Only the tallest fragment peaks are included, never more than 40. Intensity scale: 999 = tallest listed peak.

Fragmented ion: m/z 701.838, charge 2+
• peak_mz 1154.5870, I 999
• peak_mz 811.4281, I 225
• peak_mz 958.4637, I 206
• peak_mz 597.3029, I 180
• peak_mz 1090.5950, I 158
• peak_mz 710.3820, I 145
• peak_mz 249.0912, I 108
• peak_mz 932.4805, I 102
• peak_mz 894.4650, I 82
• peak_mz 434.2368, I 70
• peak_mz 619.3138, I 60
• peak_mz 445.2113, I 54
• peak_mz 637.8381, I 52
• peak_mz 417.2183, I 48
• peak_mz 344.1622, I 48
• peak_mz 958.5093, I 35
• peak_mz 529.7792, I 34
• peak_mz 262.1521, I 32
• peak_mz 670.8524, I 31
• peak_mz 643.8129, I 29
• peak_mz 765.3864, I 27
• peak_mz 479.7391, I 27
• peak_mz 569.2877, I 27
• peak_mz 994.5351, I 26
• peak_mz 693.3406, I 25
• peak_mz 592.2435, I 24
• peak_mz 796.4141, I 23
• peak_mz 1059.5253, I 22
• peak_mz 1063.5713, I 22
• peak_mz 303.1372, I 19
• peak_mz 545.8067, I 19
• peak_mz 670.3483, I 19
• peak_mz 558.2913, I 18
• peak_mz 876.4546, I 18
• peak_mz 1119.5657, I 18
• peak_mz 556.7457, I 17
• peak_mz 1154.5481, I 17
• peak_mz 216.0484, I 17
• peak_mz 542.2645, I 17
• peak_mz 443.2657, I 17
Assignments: 262.15 y2; 434.24 y4; 597.30 y5; 710.38 y6; 811.43 y7; 958.46 y8; 479.74 y8^2+; 1154.59 y10; 249.09 b2; 445.21 b4; 592.24 b5; 894.47 y8-64; 1090.60 y10-64; 569.29 y10-17^2+; 417.22 a4; 344.16 internal-M(+15.99)PV; 558.29 internal-PVM(+15.99)TI
Call: TM(+15.99)PVM(+15.99)TIYTASR
Assignment confidence: confident
Chemical formula: C59H99N15O20S2 | Intensity explained: 79% | Source protein: Lanosterol 14-alpha demethylase erg11 (erg11, Q09736) | Location: 174-185 | Species: Schizosaccharomyces pombe | Precursor neutral mass: 1401.661 Da | Order taken from the database: T1-M2, P3-V4, T9-A10, S11-R12

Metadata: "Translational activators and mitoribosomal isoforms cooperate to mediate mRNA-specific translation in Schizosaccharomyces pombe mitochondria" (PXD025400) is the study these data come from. Species of origin: Schizosaccharomyces pombe 927. Sample conditions: material: mitochondria; extract: anti-cMyc immunoprecipitate. The peptides result from digestion with trypsin. Measured on timsTOF Pro.